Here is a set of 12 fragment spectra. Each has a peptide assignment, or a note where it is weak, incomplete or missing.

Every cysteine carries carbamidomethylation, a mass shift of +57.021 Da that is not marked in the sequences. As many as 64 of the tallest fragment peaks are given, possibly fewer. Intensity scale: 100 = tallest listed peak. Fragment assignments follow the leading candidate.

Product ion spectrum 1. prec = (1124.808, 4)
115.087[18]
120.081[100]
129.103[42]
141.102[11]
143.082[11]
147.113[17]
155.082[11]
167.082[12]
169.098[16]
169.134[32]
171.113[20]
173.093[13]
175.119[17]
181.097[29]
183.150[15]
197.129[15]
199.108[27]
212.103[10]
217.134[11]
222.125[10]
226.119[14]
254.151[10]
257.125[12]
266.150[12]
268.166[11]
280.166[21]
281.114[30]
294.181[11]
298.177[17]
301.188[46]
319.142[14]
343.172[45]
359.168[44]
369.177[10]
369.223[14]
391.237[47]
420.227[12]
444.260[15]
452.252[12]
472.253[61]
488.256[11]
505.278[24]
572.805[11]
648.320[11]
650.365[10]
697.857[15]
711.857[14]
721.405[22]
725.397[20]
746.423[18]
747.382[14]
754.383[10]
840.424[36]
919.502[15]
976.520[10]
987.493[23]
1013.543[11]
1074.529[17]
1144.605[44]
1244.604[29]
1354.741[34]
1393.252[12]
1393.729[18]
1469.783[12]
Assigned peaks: no assignments
Call: unassigned

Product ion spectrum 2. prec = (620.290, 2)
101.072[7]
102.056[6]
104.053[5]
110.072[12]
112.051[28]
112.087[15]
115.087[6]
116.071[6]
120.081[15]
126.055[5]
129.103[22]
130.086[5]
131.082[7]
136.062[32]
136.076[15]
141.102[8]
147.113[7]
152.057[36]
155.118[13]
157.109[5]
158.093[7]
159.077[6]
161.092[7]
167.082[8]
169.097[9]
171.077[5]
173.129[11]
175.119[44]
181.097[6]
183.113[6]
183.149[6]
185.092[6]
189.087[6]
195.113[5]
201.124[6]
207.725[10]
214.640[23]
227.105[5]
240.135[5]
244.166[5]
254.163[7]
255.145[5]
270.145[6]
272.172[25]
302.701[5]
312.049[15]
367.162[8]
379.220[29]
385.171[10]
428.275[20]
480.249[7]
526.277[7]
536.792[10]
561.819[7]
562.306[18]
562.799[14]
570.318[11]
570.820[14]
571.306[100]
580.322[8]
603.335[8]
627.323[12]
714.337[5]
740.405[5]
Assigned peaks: 571.306 is precursor-H3PO4++; 175.119 is y1; 379.220 is y6++; 272.172 is y2; 428.275 is y3; 112.087 is imm R-NH3; 627.323 is y5-NH3; 536.792 is y9++; 385.171 is b4-H3PO4; 480.249 is y8++; 254.163 is y2-H2O; 526.277 is y4-NH3; 158.093 is y1-NH3; 183.113 is b2-H3PO4; 270.145 is b3-H3PO4; 157.109 is y1-H2O; 740.405 is y6-NH3; 714.337 is b7-H3PO4; 255.145 is y2-NH3
Call: S[Phospho]LSDLTDRPR, 85% / SLS[Phospho]DLTDRPR, 10%

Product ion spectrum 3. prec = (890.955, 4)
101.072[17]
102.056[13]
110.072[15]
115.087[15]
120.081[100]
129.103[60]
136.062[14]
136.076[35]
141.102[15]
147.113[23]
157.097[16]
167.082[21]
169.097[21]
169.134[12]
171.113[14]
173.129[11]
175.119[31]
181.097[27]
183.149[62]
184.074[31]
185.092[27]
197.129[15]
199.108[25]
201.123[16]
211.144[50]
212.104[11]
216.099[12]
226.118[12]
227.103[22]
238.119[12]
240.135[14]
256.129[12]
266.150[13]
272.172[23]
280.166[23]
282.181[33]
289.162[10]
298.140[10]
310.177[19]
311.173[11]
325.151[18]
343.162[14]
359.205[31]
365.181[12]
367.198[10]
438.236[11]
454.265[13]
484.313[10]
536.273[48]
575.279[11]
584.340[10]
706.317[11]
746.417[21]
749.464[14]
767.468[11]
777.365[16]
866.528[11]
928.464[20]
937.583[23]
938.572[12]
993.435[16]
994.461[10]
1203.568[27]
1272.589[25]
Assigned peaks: no assignments
Call: none found

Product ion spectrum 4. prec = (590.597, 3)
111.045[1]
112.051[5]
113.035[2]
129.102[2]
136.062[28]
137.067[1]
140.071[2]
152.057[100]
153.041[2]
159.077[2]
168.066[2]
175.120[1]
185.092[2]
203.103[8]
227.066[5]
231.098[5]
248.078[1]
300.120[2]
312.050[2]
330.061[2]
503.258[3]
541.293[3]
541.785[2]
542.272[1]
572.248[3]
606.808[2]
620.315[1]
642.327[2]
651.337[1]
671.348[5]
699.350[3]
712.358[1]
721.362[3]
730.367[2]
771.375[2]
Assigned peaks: no assignments
Call: no reliable match

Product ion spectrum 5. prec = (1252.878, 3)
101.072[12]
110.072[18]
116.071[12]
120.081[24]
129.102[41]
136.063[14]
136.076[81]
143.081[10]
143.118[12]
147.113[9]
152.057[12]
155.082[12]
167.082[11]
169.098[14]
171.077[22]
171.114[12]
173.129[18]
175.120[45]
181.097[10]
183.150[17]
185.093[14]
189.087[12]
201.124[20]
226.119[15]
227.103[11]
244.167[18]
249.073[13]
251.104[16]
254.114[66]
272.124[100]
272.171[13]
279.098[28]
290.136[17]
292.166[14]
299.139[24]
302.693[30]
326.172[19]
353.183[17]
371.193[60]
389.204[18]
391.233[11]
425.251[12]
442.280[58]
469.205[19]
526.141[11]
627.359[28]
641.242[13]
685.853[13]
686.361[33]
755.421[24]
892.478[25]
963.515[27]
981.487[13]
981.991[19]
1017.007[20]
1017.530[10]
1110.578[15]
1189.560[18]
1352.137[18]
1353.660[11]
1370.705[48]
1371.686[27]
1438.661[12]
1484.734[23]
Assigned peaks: no assignments
Call: no confident match

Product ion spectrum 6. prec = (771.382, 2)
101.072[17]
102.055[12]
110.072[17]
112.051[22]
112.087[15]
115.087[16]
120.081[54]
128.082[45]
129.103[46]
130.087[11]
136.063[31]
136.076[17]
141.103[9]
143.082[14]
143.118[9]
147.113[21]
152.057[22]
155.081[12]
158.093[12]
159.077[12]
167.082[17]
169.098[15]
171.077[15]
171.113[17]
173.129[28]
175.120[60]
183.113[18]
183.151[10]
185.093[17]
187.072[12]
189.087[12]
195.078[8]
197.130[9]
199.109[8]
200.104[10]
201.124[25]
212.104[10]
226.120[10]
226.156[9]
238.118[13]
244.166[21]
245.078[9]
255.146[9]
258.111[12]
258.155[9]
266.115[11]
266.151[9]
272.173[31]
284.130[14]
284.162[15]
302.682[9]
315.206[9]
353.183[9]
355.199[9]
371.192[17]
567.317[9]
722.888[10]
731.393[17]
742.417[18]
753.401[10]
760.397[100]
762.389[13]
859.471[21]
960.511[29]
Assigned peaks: 760.397 is y8; 175.120 is y1; 960.511 is y10; 859.471 is y9; 371.192 is b4-H3PO4; 112.087 is imm R-NH3; 284.162 is b3-H2O; 171.077 is b2-H2O; 189.087 is b2; 158.093 is y1-NH3; 355.199 is VPSA internal
Call: STLS[Phospho]LTVPSAAATSR, 75% / S[Phospho]TLSLTVPSAAATSR, 10%

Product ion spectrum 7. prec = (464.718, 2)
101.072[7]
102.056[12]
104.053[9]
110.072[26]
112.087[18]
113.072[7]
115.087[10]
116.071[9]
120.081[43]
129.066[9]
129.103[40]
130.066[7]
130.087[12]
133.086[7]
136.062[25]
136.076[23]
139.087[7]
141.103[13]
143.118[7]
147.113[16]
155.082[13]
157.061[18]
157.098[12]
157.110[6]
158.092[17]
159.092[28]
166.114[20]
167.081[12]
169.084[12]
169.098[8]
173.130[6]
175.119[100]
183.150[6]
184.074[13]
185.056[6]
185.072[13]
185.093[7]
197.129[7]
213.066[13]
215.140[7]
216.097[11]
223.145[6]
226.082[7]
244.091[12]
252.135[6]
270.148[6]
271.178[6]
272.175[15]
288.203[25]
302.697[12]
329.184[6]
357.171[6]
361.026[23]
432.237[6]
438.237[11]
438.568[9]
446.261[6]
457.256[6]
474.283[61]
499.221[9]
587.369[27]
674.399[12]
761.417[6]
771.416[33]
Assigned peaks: 175.119 is y1; 474.283 is y3; 159.092 is imm W; 587.369 is y4; 288.203 is y2; 157.061 is b2-H3PO4; 112.087 is imm R-NH3; 158.092 is y1-NH3; 244.091 is b3-H3PO4; 674.399 is y5; 271.178 is y2-NH3; 157.110 is y1-H2O; 457.256 is y3-NH3
Call: S[Phospho]SSLWIR, 55% / SS[Phospho]SLWIR, 40%

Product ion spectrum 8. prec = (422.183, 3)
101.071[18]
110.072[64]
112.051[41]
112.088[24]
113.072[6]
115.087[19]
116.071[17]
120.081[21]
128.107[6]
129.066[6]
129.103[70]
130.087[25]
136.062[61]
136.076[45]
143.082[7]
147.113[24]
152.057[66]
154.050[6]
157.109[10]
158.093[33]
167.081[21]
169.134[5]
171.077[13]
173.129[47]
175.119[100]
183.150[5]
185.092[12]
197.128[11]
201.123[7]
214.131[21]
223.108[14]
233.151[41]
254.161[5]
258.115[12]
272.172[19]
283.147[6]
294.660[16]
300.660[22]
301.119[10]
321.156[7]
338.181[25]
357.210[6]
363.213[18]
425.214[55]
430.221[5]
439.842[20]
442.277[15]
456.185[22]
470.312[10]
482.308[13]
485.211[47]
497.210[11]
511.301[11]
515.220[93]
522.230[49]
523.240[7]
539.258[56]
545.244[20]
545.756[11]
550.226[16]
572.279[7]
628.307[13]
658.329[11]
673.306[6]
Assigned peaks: 175.119 is y1; 515.220 is b5-H3PO4; 539.258 is y4; 425.214 is y3; 522.230 is y4-NH3; 136.076 is imm Y; 158.093 is y1-NH3; 338.181 is y2; 112.088 is imm R-NH3; 628.307 is b6-H3PO4; 258.115 is b5-H3PO4++; 157.109 is y1-H2O; 523.240 is y4-NH3 iso1; 321.156 is y2-NH3
Call: SSRS[Phospho]DINSYR, 50% / S[Phospho]SRSDINSYR, 25% / SS[Phospho]RSDINSYR, 20%

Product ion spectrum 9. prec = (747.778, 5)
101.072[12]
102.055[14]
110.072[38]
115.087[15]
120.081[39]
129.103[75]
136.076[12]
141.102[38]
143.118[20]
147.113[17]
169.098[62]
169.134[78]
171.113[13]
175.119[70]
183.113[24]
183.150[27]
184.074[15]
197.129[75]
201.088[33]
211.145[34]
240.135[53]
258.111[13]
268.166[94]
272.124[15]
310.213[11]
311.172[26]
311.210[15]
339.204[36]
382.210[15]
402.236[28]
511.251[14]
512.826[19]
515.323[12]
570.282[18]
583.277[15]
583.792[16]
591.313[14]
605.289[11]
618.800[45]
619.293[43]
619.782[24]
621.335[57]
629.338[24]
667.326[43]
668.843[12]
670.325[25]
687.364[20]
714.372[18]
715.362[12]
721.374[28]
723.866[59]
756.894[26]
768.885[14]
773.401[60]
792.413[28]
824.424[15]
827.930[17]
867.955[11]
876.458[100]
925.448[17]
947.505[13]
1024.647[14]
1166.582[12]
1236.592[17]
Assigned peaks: no assignments
Call: unassigned

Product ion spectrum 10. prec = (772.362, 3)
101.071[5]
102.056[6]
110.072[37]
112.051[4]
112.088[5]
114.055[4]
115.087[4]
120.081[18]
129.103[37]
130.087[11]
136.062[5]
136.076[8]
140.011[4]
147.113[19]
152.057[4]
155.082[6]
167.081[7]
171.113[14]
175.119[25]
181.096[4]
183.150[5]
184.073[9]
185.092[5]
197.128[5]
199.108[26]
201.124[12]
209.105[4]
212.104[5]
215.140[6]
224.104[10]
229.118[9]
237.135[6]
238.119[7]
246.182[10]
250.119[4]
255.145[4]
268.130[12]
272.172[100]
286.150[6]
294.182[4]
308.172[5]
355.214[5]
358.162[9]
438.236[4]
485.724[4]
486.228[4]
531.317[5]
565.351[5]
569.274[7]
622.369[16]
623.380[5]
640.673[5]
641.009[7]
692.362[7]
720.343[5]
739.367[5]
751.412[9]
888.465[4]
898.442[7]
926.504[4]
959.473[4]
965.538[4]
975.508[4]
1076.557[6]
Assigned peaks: no assignments
Call: unknown

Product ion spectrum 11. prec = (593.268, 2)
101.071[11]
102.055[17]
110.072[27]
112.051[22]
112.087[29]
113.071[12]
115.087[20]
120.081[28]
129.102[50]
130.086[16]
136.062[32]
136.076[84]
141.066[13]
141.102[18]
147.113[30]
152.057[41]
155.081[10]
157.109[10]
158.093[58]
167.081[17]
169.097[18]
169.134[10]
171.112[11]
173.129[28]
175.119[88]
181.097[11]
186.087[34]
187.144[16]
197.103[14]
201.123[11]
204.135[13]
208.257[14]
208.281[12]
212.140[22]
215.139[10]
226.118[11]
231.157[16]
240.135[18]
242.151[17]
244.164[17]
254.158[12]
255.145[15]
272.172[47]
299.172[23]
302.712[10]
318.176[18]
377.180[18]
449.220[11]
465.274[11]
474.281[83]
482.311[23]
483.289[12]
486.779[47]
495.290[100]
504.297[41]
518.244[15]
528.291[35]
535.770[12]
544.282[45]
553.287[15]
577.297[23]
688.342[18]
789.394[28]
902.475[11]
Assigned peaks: 158.093 is a2; 129.102 is y1-H2O; 544.282 is precursor-H3PO4++; 186.087 is b2; 147.113 is y1; 789.394 is y9-H3PO4; 299.172 is b3; 688.342 is y8-H3PO4; 318.176 is y4; 130.086 is y1-NH3; 518.244 is y6-H3PO4; 204.135 is y2; 902.475 is y10-H3PO4; 449.220 is y5
Call: NALTGLS[Phospho]MGGGK, 95%

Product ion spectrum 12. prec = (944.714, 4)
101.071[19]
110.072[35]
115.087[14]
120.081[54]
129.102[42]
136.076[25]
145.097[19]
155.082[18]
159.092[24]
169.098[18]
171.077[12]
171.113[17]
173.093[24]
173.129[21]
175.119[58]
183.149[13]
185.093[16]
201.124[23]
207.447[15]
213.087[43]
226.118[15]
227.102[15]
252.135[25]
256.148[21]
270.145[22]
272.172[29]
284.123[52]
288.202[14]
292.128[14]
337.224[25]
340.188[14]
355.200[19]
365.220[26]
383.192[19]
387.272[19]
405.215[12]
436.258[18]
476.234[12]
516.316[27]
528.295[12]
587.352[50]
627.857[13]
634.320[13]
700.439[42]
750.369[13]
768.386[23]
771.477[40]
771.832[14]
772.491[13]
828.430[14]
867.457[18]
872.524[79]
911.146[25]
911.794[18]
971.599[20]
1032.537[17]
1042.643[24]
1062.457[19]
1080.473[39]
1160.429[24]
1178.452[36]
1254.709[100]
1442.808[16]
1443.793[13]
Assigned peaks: no assignments
Call: unassigned

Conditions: The sample is from Neurospora crassa. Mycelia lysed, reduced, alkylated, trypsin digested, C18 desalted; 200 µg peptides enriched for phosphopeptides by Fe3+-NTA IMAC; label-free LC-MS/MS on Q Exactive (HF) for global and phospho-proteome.